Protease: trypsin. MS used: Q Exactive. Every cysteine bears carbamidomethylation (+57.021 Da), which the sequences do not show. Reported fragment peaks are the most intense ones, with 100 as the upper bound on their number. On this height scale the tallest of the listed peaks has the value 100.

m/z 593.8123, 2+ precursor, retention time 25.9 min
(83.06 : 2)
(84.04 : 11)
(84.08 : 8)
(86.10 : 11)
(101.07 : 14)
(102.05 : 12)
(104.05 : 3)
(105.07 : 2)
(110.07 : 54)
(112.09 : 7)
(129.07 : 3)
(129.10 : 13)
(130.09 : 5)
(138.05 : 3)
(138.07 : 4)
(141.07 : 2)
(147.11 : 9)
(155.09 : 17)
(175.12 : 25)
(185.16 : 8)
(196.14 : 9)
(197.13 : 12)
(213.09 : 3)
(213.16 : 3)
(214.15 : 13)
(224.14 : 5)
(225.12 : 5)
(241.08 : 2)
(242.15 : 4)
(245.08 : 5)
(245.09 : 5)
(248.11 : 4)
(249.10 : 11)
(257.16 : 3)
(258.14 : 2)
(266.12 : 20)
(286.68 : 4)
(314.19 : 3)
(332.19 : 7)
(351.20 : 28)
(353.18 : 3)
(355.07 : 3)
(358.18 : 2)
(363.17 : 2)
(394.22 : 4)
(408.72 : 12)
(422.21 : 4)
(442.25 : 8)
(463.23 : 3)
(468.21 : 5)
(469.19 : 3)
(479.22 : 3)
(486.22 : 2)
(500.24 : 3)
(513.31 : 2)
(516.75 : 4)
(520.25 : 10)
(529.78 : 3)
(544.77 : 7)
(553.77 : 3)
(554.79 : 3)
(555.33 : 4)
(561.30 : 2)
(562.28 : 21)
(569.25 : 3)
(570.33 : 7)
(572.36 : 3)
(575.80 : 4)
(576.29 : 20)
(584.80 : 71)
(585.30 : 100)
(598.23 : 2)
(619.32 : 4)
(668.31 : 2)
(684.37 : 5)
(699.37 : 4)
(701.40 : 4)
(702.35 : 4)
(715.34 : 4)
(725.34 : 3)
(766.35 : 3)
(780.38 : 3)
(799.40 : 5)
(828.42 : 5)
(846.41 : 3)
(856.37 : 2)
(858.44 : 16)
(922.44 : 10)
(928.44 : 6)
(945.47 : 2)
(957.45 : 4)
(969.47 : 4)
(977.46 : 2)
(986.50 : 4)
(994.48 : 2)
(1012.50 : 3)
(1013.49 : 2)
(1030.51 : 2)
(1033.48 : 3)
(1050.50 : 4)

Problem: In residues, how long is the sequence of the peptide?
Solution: The peptide is 9 residues long.

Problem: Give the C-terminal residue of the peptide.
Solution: Arginine, written R.

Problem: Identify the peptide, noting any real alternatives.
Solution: QLEDEIQRR, 0.99

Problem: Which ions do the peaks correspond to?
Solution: 175.12 is y1, 572.36 is y4, 286.68 is y4 2+, 701.40 is y5, 351.20 is y5 2+, 408.72 is y6 2+, 945.47 is y7, 529.78 is y8 2+, 242.15 is b2, 486.22 is b4, 1012.50 is b8, 314.19 is y2-NH3, 442.25 is y3-NH3, 555.33 is y4-NH3, 684.37 is y5-NH3, 799.40 is y6-NH3, 928.44 is y7-NH3, 224.14 is b2-H2O, 225.12 is b2-NH3, 353.18 is b3-H2O, 468.21 is b4-H2O, 469.19 is b4-NH3, 598.23 is b5-NH3, 994.48 is b8-H2O, 101.07 is a1, 214.15 is a2, 584.80 is p-H2O 2+, 585.30 is p-NH3 2+, 245.08 is int(ED), 84.04 is E-H2O immonium, 86.10 is L/I immonium, 102.05 is E immonium, 112.09 is R-NH3 immonium

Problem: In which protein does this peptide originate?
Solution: Periplakin (PPL, A0A671V0I1), residues 899 to 907.